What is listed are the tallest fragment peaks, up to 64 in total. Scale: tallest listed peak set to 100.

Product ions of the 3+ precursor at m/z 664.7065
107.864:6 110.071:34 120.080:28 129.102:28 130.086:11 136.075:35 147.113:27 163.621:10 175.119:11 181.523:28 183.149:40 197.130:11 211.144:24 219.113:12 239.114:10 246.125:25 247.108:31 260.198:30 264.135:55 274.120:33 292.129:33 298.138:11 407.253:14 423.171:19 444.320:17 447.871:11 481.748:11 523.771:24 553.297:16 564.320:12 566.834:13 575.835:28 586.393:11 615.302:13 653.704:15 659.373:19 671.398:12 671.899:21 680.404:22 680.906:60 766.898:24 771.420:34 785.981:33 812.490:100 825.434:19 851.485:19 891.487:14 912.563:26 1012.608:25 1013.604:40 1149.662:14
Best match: QYMPLPLHTVPEAAALLK
Estimated confidence: 0.99
Runners-up: none
Elemental formula: C93H150N22O24S
Calculated mass: 1991.0914 Da
Precursor error: +3.1 ppm
Explained intensity: 54%
Backbone bonds with an ion: 10 of 17
Order taken from the database: Q1-Y2, P4-L5, P6-L7, T9-V10, P11-E12, A15-L16
Fragment ions:
107.864 6 n/a
110.071 34 imm. H
120.080 28 n/a
129.102 28 y1-H2O
130.086 11 y1-NH3
136.075 35 imm. Y
147.113 27 y1
163.621 10 n/a
175.119 11 n/a
181.523 28 n/a
183.149 40 int PL-CO
197.130 11 int VP
211.144 24 int PL
219.113 12 n/a
239.114 10 int HT
246.125 25 n/a
247.108 31 n/a
260.198 30 y2
264.135 55 a2
274.120 33 b2-H2O
292.129 33 b2
298.138 11 int PEA
407.253 14 n/a
423.171 19 b3
444.320 17 y4
447.871 11 n/a
481.748 11 b8-H2O++
523.771 24 n/a
553.297 16 int PEAAAL
564.320 12 n/a
566.834 13 n/a
575.835 28 n/a
586.393 11 y6
615.302 13 b5-H2O
653.704 15 n/a
659.373 19 n/a
671.398 12 y13-H2O++
671.899 21 n/a
680.404 22 y13++
680.906 60 n/a
766.898 24 n/a
771.420 34 n/a
785.981 33 n/a
812.490 100 y8
825.434 19 b7-H2O
851.485 19 n/a
891.487 14 n/a
912.563 26 n/a
1012.608 25 y10
1013.604 40 n/a
1149.662 14 y11

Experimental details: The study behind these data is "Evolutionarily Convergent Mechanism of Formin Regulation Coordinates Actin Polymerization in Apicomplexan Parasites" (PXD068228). Organism of origin: Toxoplasma gondii ME49. Sample details: strain: ME49; extract: in-gel tryptic digest. Proteolysis: trypsin. MS/MS acquired on Orbitrap Eclipse.